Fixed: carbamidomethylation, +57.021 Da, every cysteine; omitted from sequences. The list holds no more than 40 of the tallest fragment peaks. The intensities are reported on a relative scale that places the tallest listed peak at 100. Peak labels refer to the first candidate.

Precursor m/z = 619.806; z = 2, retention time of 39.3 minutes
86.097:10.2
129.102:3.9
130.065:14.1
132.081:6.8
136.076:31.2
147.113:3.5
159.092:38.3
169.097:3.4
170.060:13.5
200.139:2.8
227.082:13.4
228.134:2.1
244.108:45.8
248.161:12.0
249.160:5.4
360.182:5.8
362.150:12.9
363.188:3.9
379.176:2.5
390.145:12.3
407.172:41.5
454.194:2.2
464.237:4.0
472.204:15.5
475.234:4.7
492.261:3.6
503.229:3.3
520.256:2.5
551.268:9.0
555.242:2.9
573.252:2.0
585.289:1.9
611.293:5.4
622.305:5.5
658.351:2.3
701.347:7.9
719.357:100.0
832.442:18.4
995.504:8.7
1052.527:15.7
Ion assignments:
147.113,y1 +K
248.161,y2 +T
363.188,y3 +D
464.237,y4 +T
551.268,y5 +S
622.305,y6 +A
719.357,y7 +P
360.182,y7²⁺
832.442,y8 +L
995.504,y9 +Y
1052.527,y10 +G
244.108,b2 +WG
407.172,b3 +Y
520.256,b4 +L
129.102,y1-H2O
701.347,y7-H2O
379.176,a3
492.261,a4
611.293,parent-NH3²⁺
169.097,int. PA
472.204,int. PASTD
573.252,int. PASTDT
86.097,imm. L/I
136.076,imm. Y
159.092,imm. W
Peptide matches:
- WGYLPASTDTK: 99%
Bond coverage: 10 of 10; Order not fixed by the main ion series: none

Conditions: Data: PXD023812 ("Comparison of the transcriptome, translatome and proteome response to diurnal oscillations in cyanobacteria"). Sample from Synechocystis sp. PCC 6803 substr. GT-I. The study asks why oscillating transcription under day-night cycles does not translate into oscillating protein levels in cyanobacteria. Synechocystis sp. PCC 6803 was grown in a turbidostat photobioreactor under an artificial sinusoidal day-night light regime and sampled at five diurnal time points in duplicate. The runs are the shotgun proteomics layer of a transcriptome, translatome and proteome comparison. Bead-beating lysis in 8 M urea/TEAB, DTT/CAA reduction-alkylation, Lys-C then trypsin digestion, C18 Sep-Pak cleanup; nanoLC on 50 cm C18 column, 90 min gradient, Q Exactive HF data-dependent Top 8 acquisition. Recorded for this sample: strain: PCC 6803 substrain GT-I; material: cells; medium: BG-11; setting: turbidostat photobioreactor, artificial day-night light regime, 7% CO2. Peptides were generated by digestion with trypsin. How were the spectra acquired? On Q Exactive HF, using HCD.